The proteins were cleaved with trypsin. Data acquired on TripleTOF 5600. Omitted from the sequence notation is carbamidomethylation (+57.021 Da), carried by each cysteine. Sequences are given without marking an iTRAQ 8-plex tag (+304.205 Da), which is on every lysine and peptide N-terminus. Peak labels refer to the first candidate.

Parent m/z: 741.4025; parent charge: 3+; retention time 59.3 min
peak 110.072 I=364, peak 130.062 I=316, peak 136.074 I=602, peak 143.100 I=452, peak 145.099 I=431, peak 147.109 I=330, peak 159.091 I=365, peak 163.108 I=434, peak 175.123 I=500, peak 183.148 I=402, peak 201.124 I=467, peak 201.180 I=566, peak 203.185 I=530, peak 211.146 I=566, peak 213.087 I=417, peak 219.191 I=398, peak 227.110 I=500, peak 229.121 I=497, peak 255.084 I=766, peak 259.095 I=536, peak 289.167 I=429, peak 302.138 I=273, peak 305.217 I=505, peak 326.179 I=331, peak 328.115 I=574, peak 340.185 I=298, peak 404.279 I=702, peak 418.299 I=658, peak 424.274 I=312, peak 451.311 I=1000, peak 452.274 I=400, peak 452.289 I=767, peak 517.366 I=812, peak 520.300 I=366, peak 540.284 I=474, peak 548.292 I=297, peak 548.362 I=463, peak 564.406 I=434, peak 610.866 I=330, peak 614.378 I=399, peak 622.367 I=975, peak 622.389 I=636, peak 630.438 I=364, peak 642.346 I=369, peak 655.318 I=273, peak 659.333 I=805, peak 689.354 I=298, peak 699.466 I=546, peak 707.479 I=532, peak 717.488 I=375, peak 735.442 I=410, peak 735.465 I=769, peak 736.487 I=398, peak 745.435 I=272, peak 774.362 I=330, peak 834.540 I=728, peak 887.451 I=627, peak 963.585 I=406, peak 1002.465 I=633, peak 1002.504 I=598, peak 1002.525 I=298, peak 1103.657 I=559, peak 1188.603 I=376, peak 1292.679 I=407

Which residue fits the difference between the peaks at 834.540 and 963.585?
A gap of 129.045 fits glutamate (E), residue mass 129.043.

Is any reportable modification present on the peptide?
No, there is none to report.

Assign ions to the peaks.
735.465 (b4), 834.540 (b5), 622.389 (b3), 887.451 (y7), 1002.504 (y8), 1103.657 (b8-H2O), 707.479 (a4), 289.167 (y2), 963.585 (b6), 452.274 (b1), 1188.603 (y10), 774.362 (y6)

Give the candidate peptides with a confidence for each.
FIGLVEASVDLDQLENR
Probability: 99%

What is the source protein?
DNA mismatch repair protein MSH2 (Ahy_A01g000331, A0A445EK53), residues 447 to 463 (other genes whose proteins hold it: 1).